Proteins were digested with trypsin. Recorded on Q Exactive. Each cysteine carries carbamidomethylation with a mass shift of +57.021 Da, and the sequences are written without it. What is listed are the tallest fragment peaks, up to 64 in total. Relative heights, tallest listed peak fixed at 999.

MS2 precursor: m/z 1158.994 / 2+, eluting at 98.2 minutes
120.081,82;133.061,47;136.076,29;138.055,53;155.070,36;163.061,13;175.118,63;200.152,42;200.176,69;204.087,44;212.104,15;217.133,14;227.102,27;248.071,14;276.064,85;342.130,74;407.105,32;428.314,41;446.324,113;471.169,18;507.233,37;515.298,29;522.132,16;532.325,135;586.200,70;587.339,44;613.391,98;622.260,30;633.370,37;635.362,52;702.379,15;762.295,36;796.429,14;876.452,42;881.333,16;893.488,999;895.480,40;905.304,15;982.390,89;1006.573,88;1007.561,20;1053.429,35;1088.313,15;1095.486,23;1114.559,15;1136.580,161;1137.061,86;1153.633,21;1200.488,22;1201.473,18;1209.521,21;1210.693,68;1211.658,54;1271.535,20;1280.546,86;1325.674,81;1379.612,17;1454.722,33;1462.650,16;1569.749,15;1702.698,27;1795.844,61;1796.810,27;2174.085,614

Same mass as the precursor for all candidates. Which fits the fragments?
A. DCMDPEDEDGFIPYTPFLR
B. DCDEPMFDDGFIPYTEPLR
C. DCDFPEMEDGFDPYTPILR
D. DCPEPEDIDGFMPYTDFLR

Candidate A. Tally of matched b and y ions: 14 for A, 3 for B, 2 for C and 2 for D.

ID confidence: confident, 99%
Fragment ions: 175.118 is y1; 532.325 is y4; 633.370 is y5; 796.429 is y6; 893.488 is y7; 1006.573 is y8; 1153.633 is y9; 1325.674 is y11; 1454.722 is y12; 1569.749 is y13; 1795.844 is y15; 276.064 is b2; 407.105 is b3; 522.132 is b4; 515.298 is y4-NH3; 876.452 is y7-NH3; 248.071 is a2; 227.102 is PE internal; 342.130 is DPE internal; 471.169 is PEDE internal; 586.200 is PEDED internal; 120.081 is imm. F; 136.076 is imm. Y